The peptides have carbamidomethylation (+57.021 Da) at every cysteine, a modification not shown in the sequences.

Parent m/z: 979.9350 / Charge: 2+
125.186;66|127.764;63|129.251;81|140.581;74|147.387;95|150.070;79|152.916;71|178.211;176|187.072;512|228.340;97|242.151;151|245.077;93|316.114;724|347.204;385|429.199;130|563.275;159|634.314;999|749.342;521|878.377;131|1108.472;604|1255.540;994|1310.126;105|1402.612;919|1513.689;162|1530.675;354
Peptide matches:
1) ADEIQFFETEN[Deamidated]ATDATR	99%
Mods: deamidation on N11; Formula: C83H123N21O34; Monoisotopic mass: 1957.8541 Da; Precursor error: +0.7 ppm; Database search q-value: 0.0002; From protein: THO complex subunit 1 (LOC113497534, A0A7E5VXS5); Species: Trichoplusia ni; Observed mass: 1957.855 Da; Order taken from the database: A1-D2, E8-T9, T13-D14, A15-R17
Ion assignments: 187.072 (b2), 242.151 (int IQ), 245.077 (int DE), 316.114 (b3), 347.204 (y3), 429.199 (b4), 563.275 (y5), 634.314 (y6), 749.342 (y7), 878.377 (y8), 1108.472 (y10), 1255.540 (y11), 1402.612 (y12), 1530.675 (y13)

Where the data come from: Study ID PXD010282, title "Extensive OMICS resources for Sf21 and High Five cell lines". Species listed for the study: Spodoptera frugiperda and Trichoplusia ni. Sample conditions: strain: High Five; material: cells; extract: tryptic peptides, high pH reversed-phase prefractionated; method: MaxQuant Andromeda peak list, HCD FTMS. The proteins underwent trypsin digestion. These are deconvoluted peaks, so an ion of higher charge, the precursor included, can appear at its 1+ m/z.